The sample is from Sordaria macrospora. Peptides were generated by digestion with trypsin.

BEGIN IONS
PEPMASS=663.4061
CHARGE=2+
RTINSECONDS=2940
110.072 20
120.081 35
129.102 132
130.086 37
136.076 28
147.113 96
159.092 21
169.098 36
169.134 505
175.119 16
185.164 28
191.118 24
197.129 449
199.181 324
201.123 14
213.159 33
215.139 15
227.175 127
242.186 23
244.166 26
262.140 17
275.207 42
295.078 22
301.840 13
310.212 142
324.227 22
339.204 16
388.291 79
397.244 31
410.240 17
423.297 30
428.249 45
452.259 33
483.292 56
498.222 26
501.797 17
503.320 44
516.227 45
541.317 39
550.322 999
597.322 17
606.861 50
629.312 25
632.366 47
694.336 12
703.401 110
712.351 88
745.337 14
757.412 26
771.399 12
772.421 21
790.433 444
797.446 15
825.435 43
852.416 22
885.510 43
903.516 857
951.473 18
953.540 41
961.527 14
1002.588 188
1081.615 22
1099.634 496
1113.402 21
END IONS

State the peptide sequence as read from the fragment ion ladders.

At charge 2+, a precursor m/z of 663.4061 gives a neutral mass of 1324.798 Da.

y ladder, starting at 19.018 for water plus a proton, read from the C-terminus:
y1 147.113: +128.095 = K
y2 275.207: +128.094 = K
y3 388.291: +113.084 = L/I
y4 503.320: +115.029 = D
y5 632.366: +129.046 = E
y6 703.401: +71.035 = A
y7 790.433: +87.032 = S
y8 903.516: +113.083 = L/I
y9 1002.588: +99.072 = V
y10 1099.634: +97.046 = P
Delta (MH+ - last y): 226.17 = tentatively L/I + L/I

b-ion series, N-terminus onward, starting at 1.007 (a proton):
b2 227.175: +226.168 = tentatively L/I + L/I
b3 324.227: +97.052 = P
b4 423.297: +99.070 = V

So far the sequence reads {226.168}PVLSAEDLKK, with masses in place of the unread parts. L is written for L/I.

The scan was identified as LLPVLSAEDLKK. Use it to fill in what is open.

LL weighs 226.168, for the gap of 226.168.
Peptide mass: 1324.797 Da (calculated).

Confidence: 99%
Peak annotations: 129.102 -> y1-H2O; 130.086 -> y1-NH3; 147.113 -> y1; 169.134 -> int(PV-CO); 185.164 -> int(VL-CO); 197.129 -> int(PV); 199.181 -> a2; 201.123 -> int(LS); 213.159 -> int(VL); 227.175 -> b2; 242.186 -> int(LK); 275.207 -> y2; 310.212 -> int(LPV); 324.227 -> b3; 388.291 -> y3; 397.244 -> int(PVLS); 423.297 -> b4; 452.259 -> y8++; 501.797 -> y9++; 503.320 -> y4; 541.317 -> y10-H2O++; 550.322 -> y10++; 597.322 -> int(PVLSAE); 606.861 -> y11++; 632.366 -> y5; 703.401 -> y6; 772.421 -> y7-H2O; 790.433 -> y7; 885.510 -> y8-H2O; 903.516 -> y8; 1002.588 -> y9; 1081.615 -> y10-H2O; 1099.634 -> y10